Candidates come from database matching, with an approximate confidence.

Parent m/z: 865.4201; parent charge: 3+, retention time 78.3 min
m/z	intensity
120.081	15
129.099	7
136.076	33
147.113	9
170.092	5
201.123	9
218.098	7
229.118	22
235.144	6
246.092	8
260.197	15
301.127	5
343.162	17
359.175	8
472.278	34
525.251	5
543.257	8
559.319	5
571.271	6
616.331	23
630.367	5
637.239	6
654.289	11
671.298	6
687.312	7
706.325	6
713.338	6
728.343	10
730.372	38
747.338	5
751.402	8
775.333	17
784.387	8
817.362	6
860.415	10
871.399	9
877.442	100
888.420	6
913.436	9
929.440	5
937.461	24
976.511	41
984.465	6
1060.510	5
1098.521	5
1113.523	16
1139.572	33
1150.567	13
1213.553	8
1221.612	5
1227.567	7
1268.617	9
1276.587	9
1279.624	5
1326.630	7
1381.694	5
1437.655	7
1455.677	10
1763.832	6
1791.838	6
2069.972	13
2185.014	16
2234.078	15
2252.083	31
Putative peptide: LDNPSGSLEFH(ox)LEYVFNGSPDIK
Conf.: 75%
Alternatives: LDNP(ox)SGSLEFHLEYVFNGSPDIK [15%]
Localization is not certain.
Annotation, taking the likeliest candidate:
Imm-F	120.081
Imm-Y	136.076
y1+	147.113
a2+	201.123
b2+	229.118
y2+	260.197
internal FH(ox)	301.127
b3+	343.162
y4+	472.278
internal LEFH(ox)	543.257
y5+	559.319
internal PSGSLE	571.271
y6+	616.331
b7+	671.298
y7-NH3+	713.338
b13++	728.343
y7+	730.372
b8+	784.387
y8-NH3+	860.415
y8+	877.442
b9+	913.436
y9+	976.511
b10+	1060.510
y10+	1139.572
b11+	1213.553
y11+	1268.617
b12+	1326.630
y12+	1381.694
b13-H2O+	1437.655
b13+	1455.677
y20-H2O+	2234.078
y20+	2252.083

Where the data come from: Proteins were cut into peptides with trypsin.